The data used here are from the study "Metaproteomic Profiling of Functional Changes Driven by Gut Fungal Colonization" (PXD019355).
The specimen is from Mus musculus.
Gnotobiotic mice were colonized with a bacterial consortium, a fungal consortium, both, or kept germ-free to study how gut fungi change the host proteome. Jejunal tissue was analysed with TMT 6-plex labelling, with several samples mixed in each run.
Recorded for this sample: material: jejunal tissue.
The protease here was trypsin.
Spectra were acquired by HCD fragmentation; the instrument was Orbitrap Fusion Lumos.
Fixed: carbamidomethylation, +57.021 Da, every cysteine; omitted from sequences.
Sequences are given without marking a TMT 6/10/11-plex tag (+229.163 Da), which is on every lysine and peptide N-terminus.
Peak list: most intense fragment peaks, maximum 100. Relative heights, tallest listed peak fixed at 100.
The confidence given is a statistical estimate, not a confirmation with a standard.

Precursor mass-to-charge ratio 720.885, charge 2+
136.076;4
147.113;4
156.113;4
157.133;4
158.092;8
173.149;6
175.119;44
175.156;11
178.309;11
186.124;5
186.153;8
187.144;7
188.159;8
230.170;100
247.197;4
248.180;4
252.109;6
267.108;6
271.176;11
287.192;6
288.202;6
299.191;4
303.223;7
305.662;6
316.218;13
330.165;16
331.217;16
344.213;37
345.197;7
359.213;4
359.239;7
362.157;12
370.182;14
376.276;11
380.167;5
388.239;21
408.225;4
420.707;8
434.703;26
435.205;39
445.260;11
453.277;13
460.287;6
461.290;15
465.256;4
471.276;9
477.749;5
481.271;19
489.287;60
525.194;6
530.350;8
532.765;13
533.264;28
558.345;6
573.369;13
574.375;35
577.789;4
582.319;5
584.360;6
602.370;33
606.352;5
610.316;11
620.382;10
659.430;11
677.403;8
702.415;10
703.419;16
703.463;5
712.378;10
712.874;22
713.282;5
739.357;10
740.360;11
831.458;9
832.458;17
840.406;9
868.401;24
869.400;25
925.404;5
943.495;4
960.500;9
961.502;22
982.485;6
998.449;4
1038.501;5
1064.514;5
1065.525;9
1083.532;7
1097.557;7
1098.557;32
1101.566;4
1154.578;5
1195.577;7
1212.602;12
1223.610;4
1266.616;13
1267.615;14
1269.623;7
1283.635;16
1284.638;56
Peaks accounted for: 175.119 y1; 288.202 y2; 359.239 y3; 460.287 y4; 573.369 y5; 287.192 y5++; 702.415 y6; 831.458 y7; 960.500 y8; 1097.557 y9; 344.213 b1; 481.271 b2; 610.316 b3; 739.357 b4; 868.401 b5; 434.703 b5++; 158.092 y1-NH3; 271.176 y2-NH3; 1064.514 b7-H2O; 532.765 b7-H2O++; 316.218 a1; 453.277 a2; 582.319 a3; 840.406 a5; 712.378 prec-NH3++; 525.194 internal-HEEE; 230.170 intact tag; 869.400 b5 isotope
What it could be:
- NHEEEITALR [99%]
PTMs: only the fixed ones | Monoisotopic mass: 1439.7571 Da | Share of listed intensity explained: 36% | Protein match: Keratin, type I cytoskeletal 19 (Krt19, P19001) | Order not fixed by the main ion series: none